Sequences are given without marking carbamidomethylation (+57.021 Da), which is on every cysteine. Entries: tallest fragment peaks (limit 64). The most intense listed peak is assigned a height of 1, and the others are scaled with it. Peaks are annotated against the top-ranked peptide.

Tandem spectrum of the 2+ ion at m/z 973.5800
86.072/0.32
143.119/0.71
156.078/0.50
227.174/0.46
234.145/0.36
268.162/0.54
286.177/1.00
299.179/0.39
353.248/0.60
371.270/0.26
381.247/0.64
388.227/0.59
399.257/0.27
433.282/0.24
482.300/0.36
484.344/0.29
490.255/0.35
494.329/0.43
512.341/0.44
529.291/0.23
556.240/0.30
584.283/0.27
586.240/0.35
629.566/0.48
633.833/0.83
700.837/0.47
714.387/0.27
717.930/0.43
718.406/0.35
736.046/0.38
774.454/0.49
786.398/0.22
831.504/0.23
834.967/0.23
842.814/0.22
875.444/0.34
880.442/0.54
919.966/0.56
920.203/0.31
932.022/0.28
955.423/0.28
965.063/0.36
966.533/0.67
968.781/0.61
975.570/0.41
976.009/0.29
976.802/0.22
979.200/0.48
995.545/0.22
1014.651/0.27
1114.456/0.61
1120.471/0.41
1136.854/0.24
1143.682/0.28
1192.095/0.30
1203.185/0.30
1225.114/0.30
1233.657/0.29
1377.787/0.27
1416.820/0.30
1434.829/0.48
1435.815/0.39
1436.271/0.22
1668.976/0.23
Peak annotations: y(9) = 1014.651, y(10) = 1143.682, y(12) = 1377.787, y(13) = 1434.829, y(14)++ = 774.454, b(3) = 286.177, b(4) = 399.257, b(5) = 512.341, y(13)-H2O = 1416.820, b(3)-H2O = 268.162, b(4)-H2O = 381.247, b(5)-H2O = 494.329, b(16)-H2O = 1668.976, b(16)-H2O++ = 834.967, a(5) = 484.344, prec-NH3++ = 965.063
Leading candidate: ALTIIGAYEIIDKITALK [90%]
Calculated monoisotopic mass: 1945.1500 Da; Bonds covered: 6 of 17; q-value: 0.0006; Protein: Leucine-rich repeat and death domain-containing protein 1 (LRRD1, F7C2M4); Residues: 845-862; Species: Equus caballus; Observed mass: 1945.145 Da; Order not shown by the fragments: A1-T3, A7-Y8, I10-K18

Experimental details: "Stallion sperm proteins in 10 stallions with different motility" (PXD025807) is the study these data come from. The biological source of the sample is Equus caballus. Sample conditions: material: spermatozoa; method: reversed-phase UHPLC, positive ESI, Q-TOF, auto MS/MS, label-free. Proteins were cut into peptides with trypsin. MS/MS fragmentation: CID.